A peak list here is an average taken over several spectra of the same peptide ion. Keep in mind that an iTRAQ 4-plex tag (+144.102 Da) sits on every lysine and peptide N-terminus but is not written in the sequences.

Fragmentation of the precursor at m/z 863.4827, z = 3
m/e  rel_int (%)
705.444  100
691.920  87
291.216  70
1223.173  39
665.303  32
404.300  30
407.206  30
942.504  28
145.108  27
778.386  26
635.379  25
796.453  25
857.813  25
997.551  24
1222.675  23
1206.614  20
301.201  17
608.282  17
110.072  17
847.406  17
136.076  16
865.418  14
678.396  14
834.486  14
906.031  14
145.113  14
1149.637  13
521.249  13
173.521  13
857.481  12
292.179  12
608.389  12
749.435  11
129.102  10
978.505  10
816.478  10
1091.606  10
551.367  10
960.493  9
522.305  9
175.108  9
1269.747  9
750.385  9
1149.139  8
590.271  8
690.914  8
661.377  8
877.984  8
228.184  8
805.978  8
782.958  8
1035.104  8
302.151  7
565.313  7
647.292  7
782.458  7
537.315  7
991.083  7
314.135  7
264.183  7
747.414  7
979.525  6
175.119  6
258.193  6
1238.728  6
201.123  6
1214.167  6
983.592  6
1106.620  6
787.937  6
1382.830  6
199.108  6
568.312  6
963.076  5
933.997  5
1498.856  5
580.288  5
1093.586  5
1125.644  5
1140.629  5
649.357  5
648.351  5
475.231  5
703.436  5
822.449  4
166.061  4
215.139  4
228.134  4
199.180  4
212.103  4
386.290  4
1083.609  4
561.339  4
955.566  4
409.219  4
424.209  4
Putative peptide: FDNSGISLLDIKYEPGFIK (confident)
Mods: only the fixed ones; Elemental formula: C113[13C]9H190N25[15N]3O33; Theoretical neutral mass: 2587.4263 Da; Order taken from the database: none
Interpreted peaks:
291.216 → y1
404.300 → y2
551.367 → y3
608.389 → y4
705.444 → y5
834.486 → y6
997.551 → y7
1269.747 → y8
635.379 → y8^2
1382.830 → y9
691.920 → y9^2
749.435 → y10^2
805.978 → y11^2
906.031 → y13^2
991.083 → y15^2
1149.139 → y18^2
292.179 → b1
407.206 → b2
521.249 → b3
608.282 → b4
665.303 → b5
778.386 → b6
865.418 → b7
978.505 → b8
1206.614 → b10
796.453 → b12^2
877.984 → b13^2
942.504 → b14^2
386.290 → y2-18
816.478 → y6-18
590.271 → b4-18
647.292 → b5-18
847.406 → b7-18
960.493 → b8-18
787.937 → b12-17^2
933.997 → b14-17^2
264.183 → a1
580.288 → a4
750.385 → a6
857.481 → parent-18^3
857.813 → parent-17^3
201.123 → internal-IS
302.151 → internal-PGF
565.313 → internal-KYE
678.396 → internal-IKYE
136.076 → imm. Y
145.108 → intact tag
979.525 → b8+i
1149.637 → y18^2+i

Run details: The sample is from Plasmodium falciparum. Dissociation method: HCD.